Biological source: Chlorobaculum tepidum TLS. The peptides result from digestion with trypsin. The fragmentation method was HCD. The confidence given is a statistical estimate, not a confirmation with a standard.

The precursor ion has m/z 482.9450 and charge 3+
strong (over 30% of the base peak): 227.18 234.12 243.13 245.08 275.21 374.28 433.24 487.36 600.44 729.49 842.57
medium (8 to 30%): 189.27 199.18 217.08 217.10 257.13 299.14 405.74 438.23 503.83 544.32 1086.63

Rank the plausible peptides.
NFVDEIEILVKK
Estimated probability: 99%
Runners-up: -

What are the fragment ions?
int IL-CO (199.18), int DE-CO (217.08), int IL (227.18), a2 (234.12), int EI (243.13), int DE (245.08), y2 (275.21), y3 (374.28), y4 (487.36), y5 (600.44), y6 (729.49), y7 (842.57), y9 (1086.63)

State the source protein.
Magnesium-protoporphyrin IX monomethyl ester oxidative cyclase, 66 kDa subunit (bchE, H2VFK1), residues 228 to 239.

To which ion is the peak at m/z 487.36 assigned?
m/z 487.36 is identified as y4, representing the last 4 residues (LVKK), charge 1+.

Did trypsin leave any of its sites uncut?
1, namely after K11.